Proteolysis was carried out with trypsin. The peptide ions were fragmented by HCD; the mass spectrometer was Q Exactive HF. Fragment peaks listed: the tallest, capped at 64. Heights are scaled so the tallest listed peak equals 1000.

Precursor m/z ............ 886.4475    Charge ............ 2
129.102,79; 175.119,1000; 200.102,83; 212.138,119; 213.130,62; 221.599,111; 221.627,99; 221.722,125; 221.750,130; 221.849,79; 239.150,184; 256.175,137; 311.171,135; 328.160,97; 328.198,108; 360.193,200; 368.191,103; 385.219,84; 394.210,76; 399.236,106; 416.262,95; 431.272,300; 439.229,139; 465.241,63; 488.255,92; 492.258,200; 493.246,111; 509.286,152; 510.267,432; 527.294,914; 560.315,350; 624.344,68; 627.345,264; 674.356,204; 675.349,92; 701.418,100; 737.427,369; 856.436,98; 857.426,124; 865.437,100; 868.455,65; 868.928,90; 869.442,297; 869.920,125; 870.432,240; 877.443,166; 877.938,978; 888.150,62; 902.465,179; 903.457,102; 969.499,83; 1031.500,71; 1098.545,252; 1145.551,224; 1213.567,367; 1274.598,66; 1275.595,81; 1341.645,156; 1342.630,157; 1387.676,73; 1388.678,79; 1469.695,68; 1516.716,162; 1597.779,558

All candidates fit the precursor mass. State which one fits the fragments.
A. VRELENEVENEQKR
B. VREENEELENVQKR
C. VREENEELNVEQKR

Choice A, VRELENEVENEQKR. Matched b and y ions stand at 18 for A, 9 for B and 10 for C.

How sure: 99%
Interpreted peaks: 175.119 y1, 239.150 b2-NH3, 256.175 b2, 368.191 b3-NH3, 385.219 b3, 399.236 int. REL, 431.272 y3, 560.315 y4, 627.345 b5, 674.356 y5, 870.432 b7, 877.443 prec-H2O 2+, 877.938 prec-NH3 2+, 902.465 y7, 969.499 b8, 1031.500 y8, 1098.545 b9, 1145.551 y9, 1274.598 y10, 1275.595 y10 M+1, 1387.676 y11, 1388.678 y11 M+1, 1469.695 b12, 1516.716 y12, 1597.779 b13